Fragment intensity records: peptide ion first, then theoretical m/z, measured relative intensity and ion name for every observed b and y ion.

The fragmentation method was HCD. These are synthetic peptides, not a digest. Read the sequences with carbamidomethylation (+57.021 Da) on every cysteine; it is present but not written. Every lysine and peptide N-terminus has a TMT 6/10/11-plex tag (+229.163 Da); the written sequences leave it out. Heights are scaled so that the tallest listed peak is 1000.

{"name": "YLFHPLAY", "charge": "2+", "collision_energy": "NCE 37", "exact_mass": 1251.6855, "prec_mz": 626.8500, "MZ": [182.081, 253.118, 393.234, 395.726, 444.252, 463.255, 500.795, 506.318, 536.313, 653.386, 790.445], "intensity": [30, 30, 150, 300, 60, 50, 40, 360, 20, 1000, 390], "ion": ["y1", "y2", "b1", "b4++", "b5++", "y4", "b6++", "b2", "b7++", "b3", "b4"]}

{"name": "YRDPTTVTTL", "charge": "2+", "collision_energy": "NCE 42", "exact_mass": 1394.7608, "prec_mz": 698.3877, "MZ": [132.102, 233.150, 334.197, 393.234, 431.735, 482.258, 531.793, 549.335, 582.317, 632.840, 664.362, 732.414, 862.462, 963.510, 1003.542, 1062.578, 1163.626], "intensity": [288, 767, 41, 178, 301, 1000, 425, 219, 274, 68, 630, 14, 96, 260, 14, 82, 27], "ion": ["y1", "y2", "y3", "b1", "b5++", "b6++", "b7++", "b2", "b8++", "b9++", "b3", "y7", "b5", "b6", "y9", "b7", "b8"]}

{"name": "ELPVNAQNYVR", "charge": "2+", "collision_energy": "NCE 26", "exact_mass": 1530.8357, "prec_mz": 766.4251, "MZ": [175.119, 359.213, 472.297, 668.418, 750.389, 782.461, 853.498, 864.432, 981.557, 1060.553, 1095.600, 1173.637, 1258.663, 1357.731], "intensity": [330, 730, 1000, 130, 110, 70, 80, 110, 70, 1000, 90, 400, 70, 200], "ion": ["y1", "b1", "b2", "b4", "y6", "b5", "b6", "y7", "b7", "y9", "b8", "y10", "b9", "b10"]}

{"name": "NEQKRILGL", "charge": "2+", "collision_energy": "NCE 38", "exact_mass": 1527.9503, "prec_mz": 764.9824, "MZ": [344.213, 473.256, 528.858, 557.840, 593.379, 614.382, 670.924, 699.435, 1056.709, 1185.752], "intensity": [480, 550, 550, 990, 210, 550, 1000, 710, 410, 270], "ion": ["b1", "b2", "y7++", "b5++", "y8++", "b6++", "b7++", "b8++", "y7", "y8"]}

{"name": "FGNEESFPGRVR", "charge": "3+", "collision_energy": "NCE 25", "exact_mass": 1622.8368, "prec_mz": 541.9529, "MZ": [175.119, 274.187, 292.685, 366.219, 377.239, 409.735, 434.260, 474.257, 487.310, 548.303, 584.363, 624.310, 675.836, 677.346, 725.370, 731.431, 806.388, 818.463, 893.420, 1040.489], "intensity": [330, 30, 430, 120, 60, 1000, 40, 660, 50, 180, 550, 90, 190, 620, 280, 70, 550, 60, 380, 190], "ion": ["y1", "y2", "y5++", "y6++", "b1", "y7++", "b2", "y8++", "y4", "b3", "y5", "y11++", "b10++", "b4", "b11++", "y6", "b5", "y7", "b6", "b7"]}

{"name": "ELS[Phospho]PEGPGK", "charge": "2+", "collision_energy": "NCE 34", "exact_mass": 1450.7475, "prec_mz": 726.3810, "MZ": [359.213, 376.276, 433.297, 472.297, 530.350, 587.371, 716.414, 736.348, 813.467, 865.391], "intensity": [620, 600, 30, 270, 290, 770, 90, 40, 1000, 60], "ion": ["b1", "y1", "y2", "b2", "y3", "y4", "y5", "b4", "y6", "b5"]}

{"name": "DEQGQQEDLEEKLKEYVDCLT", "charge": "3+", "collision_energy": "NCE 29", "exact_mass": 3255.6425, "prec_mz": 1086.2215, "MZ": [233.150, 345.197, 393.180, 474.240, 602.298, 659.320, 770.339, 787.378, 863.994, 915.437, 928.516, 944.470, 993.037, 1001.012, 1044.479, 1049.579, 1107.092, 1159.506, 1171.614, 1179.641, 1235.643, 1244.163, 1256.639, 1272.591, 1325.694, 1328.183, 1369.724, 1392.212, 1401.633, 1456.734, 1530.676], "intensity": [50, 800, 100, 600, 400, 150, 50, 200, 350, 150, 400, 450, 150, 300, 150, 1000, 150, 600, 50, 100, 50, 100, 100, 50, 50, 100, 100, 50, 100, 100, 50], "ion": ["y2", "b1", "y3", "b2", "b3", "b4", "y6", "b5", "y10++", "b6", "y11++", "b12++", "y12++", "b13++", "b7", "y13++", "y14++", "b8", "y15++", "b14++", "y16++", "b15++", "y8", "b9", "b16++", "y18++", "y9", "y19++", "b10", "y20++", "b11"]}

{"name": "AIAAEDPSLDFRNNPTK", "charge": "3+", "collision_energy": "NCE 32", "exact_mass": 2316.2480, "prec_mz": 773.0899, "MZ": [287.692, 301.207, 376.276, 414.291, 477.323, 479.785, 485.328, 553.319, 556.366, 574.376, 610.833, 667.375, 685.408, 688.419, 710.891, 759.417, 800.435, 802.462, 816.931, 872.447, 881.452, 897.488, 916.971, 952.489, 958.563, 984.520, 1009.031, 1097.604, 1105.632, 1212.631, 1220.658, 1333.743, 1359.699, 1420.775, 1517.827, 1632.854], "intensity": [20, 560, 180, 390, 70, 20, 330, 1000, 220, 380, 30, 10, 190, 90, 20, 1000, 930, 170, 30, 20, 20, 10, 30, 100, 10, 50, 40, 20, 80, 130, 20, 10, 70, 20, 80, 10], "ion": ["y3++", "b1", "y1", "b2", "y2", "y6++", "b3", "y7++", "b4", "y3", "y8++", "y9++", "b5", "y4", "y10++", "y11++", "b6", "y5", "y12++", "b14++", "y13++", "b7", "y14++", "y15++", "y6", "b8", "y16++", "b9", "y7", "b10", "y8", "y9", "b11", "y10", "y11", "y12"]}

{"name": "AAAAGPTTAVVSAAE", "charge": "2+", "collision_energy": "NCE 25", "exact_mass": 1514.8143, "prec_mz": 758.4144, "MZ": [148.060, 219.098, 290.135, 377.167, 443.282, 476.235, 514.319, 571.340, 575.304, 769.441, 870.488, 941.525, 1040.594, 1139.662, 1226.694], "intensity": [154, 538, 154, 538, 77, 308, 154, 231, 77, 154, 231, 1000, 846, 615, 77], "ion": ["y1", "y2", "y3", "y4", "b3", "y5", "b4", "b5", "y6", "b7", "b8", "b9", "b10", "b11", "b12"]}

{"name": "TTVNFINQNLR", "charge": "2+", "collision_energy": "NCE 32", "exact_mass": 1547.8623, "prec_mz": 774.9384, "MZ": [175.119, 288.203, 331.218, 402.246, 432.266, 530.305, 531.334, 644.347, 645.377, 757.432, 792.445, 904.500, 905.529, 1018.543, 1019.572, 1117.611, 1147.631, 1218.659, 1261.674, 1374.758], "intensity": [640, 170, 570, 70, 470, 100, 400, 240, 710, 440, 1000, 310, 820, 730, 720, 390, 170, 810, 180, 290], "ion": ["y1", "y2", "b1", "y3", "b2", "y4", "b3", "y5", "b4", "y6", "b5", "y7", "b6", "y8", "b7", "y9", "b8", "y10", "b9", "b10"]}

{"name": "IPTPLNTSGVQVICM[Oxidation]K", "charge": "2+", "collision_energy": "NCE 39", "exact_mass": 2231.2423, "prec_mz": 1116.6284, "MZ": [343.254, 376.276, 440.307, 541.355, 683.342, 684.365, 751.492, 796.426, 865.534, 895.494, 966.582, 1023.553, 1053.614, 1110.636, 1179.643, 1209.704, 1266.675, 1337.763, 1367.722, 1436.831, 1549.915], "intensity": [1000, 190, 60, 210, 80, 10, 40, 70, 50, 40, 20, 50, 10, 30, 30, 40, 30, 40, 20, 20, 10], "ion": ["b1", "y1", "b2", "b3", "y3", "y10++", "b5", "y4", "b6", "y5", "b7", "y6", "b8", "b9", "y8", "b10", "y9", "b11", "y10", "b12", "b13"]}